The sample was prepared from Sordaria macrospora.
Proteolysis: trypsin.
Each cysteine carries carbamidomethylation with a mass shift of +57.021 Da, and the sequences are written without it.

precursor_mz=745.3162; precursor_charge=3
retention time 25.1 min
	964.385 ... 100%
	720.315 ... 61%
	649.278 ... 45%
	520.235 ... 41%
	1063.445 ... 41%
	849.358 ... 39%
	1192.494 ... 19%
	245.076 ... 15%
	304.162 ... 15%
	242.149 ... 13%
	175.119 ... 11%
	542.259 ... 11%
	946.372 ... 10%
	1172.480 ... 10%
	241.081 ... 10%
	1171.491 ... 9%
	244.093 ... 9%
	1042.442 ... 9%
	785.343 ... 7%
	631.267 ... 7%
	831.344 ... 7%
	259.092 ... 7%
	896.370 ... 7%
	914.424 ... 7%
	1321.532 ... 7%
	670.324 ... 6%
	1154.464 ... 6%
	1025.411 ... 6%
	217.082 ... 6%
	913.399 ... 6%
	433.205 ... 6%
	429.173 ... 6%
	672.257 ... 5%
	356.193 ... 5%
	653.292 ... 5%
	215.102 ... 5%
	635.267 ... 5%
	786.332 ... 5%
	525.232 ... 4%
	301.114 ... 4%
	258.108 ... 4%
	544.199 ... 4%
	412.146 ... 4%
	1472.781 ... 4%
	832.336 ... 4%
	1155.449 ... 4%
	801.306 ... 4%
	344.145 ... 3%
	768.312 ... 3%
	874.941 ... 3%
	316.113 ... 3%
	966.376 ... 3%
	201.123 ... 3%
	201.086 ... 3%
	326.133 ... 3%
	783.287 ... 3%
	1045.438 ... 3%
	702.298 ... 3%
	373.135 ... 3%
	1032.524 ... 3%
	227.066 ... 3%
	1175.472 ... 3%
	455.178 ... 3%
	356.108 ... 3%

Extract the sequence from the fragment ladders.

The precursor has m/z 745.3162 and charge 3+, which gives a neutral mass of 2232.927 Da.

Here is the y series, read from the C-terminus and starting from water plus a proton (19.018):
y1 175.119: +156.101 = R
y2 304.162: +129.043 = E
y3 433.205: +129.043 = E
y4 520.235: +87.030 = S
y5 649.278: +129.043 = E
y6 720.315: +71.037 = A
y7 849.358: +129.043 = E
y8 964.385: +115.027 = D
y9 1063.445: +99.060 = V
y10 1192.494: +129.049 = E
y11 1321.532: +129.038 = E
Remainder from the last y ion to MH+: 912.40 = a gap of unknown composition

The b ions, taken from the N-terminus, build up from a proton (1.007):
b2 242.149: +241.142 = a gap (could be L/I + Q, in either order)
b3 356.193: +114.044 = N
b(n) 542.259: +186.066 = a gap (could be W, or A + D, or E + G, in either order)
b(n) 785.343: +243.084 = a gap (could be D + Q, or E + N, or G + W, in either order)
b(n) 913.399: +128.056 = Q
b(n) 1042.442: +129.043 = E
b(n) 1171.491: +129.049 = E

The steps fix (241.142 Da)N(186.066 Da)(243.084 Da)QEEVDEAESEER, where a mass stands for residues that they leave open.

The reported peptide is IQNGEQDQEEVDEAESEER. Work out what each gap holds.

241.142 Da is IQ, whose residues add up to 241.143.
186.066 Da is GE, whose residues add up to 186.064.
243.084 Da is QD, whose residues add up to 243.086.
Its calculated mass is 2232.925 Da, and the precursor gives 2232.927.

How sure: confident
Peak identities: 175.119 is y1, 304.162 is y2, 433.205 is y3, 520.235 is y4, 649.278 is y5, 720.315 is y6, 849.358 is y7, 964.385 is y8, 1063.445 is y9, 1192.494 is y10, 1321.532 is y11, 242.149 is b2, 356.193 is b3, 542.259 is b5, 785.343 is b7, 913.399 is b8, 1042.442 is b9, 1171.491 is b10, 631.267 is y5-H2O, 702.298 is y6-H2O, 831.344 is y7-H2O, 832.336 is y7-NH3, 946.372 is y8-H2O, 1045.438 is y9-H2O, 1175.472 is y10-NH3, 525.232 is b5-NH3, 653.292 is b6-NH3, 768.312 is b7-NH3, 896.370 is b8-NH3, 1025.411 is b9-NH3, 1154.464 is b10-NH3, 201.086 is int EA, 215.102 is int VD, 217.082 is int ES, 227.066 is int DE-H2O, 241.081 is int EE-H2O, 244.093 is int QD, 245.076 is int DE, 258.108 is int EQ, 259.092 is int EE, 301.114 is int NGE, 316.113 is int DEA, 326.133 is int EVD-H2O, 344.145 is int EVD, 373.135 is int EQD, 429.173 is int QNGE